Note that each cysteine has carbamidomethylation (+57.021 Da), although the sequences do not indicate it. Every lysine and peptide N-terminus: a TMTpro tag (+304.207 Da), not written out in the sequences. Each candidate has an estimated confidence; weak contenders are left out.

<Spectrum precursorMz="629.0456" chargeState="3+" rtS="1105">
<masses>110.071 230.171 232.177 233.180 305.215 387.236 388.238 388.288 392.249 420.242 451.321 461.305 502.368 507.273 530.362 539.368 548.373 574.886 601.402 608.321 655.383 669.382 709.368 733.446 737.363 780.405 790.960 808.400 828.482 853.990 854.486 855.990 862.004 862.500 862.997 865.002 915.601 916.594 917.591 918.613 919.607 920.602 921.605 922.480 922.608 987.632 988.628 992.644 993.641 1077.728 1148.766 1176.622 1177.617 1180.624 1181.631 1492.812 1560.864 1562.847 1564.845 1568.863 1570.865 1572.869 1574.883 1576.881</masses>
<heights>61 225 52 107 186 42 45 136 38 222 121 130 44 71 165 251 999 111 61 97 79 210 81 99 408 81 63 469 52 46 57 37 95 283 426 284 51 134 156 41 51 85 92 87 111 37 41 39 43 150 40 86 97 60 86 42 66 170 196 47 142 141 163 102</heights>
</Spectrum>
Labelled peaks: 451.321 y1+ +K, 548.373 y2+ +P, 1077.728 y4+ +PK, 539.368 y4++, 1148.766 y5+ +A, 574.886 y5++, 733.446 y8++ +STE, 420.242 b1+ +D, 507.273 b2+ +S, 608.321 b3+ +T, 737.363 b4+ +E, 808.400 b5+ +A, 669.382 b7++ +PK, 530.362 y2-H2O+, 392.249 a1+, 709.368 a4+, 780.405 a5+, 601.402 internal-APK, 305.215 whole tag
Ranked matches: {"DSTEAPKPK": "very strong"}
Modified residues: only the fixed ones; Formula: C65[13C]21H144N14[15N]6O25; Calculated monoisotopic mass: 1884.1138 Da; Error: +0.6 ppm; Share of listed intensity explained: 45%; Bonds covered: 7 of 8; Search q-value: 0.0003; Protein match: Integrator complex subunit 1 (INTS1, Q8N201); Organism: Homo sapiens; Neutral mass: 1884.115 Da

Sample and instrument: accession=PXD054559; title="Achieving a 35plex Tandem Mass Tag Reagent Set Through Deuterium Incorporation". Source species: Homo sapiens. Proteins were proteolysed with trypsin. Fragmentation method: HCD.